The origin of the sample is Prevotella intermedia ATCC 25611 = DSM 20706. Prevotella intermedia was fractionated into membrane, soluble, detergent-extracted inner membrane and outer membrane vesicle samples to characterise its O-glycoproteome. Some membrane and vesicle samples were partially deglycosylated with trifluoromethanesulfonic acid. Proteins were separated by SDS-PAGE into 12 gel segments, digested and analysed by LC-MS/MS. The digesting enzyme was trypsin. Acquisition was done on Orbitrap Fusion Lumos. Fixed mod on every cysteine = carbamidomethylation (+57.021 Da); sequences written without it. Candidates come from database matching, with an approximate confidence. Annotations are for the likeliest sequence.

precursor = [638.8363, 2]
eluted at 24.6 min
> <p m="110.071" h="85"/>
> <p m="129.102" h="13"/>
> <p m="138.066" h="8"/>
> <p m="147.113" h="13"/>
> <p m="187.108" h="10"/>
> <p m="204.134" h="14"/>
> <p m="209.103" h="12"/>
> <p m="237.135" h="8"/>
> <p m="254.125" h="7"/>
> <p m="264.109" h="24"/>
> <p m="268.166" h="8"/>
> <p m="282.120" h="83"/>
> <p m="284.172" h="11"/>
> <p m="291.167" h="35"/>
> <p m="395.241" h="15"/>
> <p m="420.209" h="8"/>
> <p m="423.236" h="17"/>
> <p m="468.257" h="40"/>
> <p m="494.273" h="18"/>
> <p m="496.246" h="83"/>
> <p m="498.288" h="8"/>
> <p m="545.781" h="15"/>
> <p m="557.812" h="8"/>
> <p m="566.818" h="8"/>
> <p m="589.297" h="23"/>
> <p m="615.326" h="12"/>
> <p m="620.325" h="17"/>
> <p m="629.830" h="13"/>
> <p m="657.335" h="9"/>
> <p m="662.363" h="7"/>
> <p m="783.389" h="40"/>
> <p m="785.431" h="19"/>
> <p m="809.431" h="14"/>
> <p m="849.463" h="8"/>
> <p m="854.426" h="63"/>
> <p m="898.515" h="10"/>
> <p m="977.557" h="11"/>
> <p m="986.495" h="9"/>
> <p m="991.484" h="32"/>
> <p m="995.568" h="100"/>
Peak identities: immonium H 110.071, y1-H2O 129.102, y1 147.113, b2 187.108, y2 204.134, internal-HA 209.103, internal-VH 237.135, b3-H2O 268.166, y3 291.167, a4 395.241, y4 420.209, b4 423.236, b5 494.273, y9^2+ 496.246, y10^2+ 545.781, y11^2+ 589.297, y6 620.325, prec-H2O^2+ 629.830, b6 657.335, y7 783.389, y8 854.426, b9 986.495, y9 991.484
First choice: VSVHAYSLESGK 0.90
Mods: none
Theoretical neutral mass: 1275.6459 Da
Error: +9.5 ppm
Precursor neutral mass: 1275.658 Da
Order not shown by the fragments: S7-L8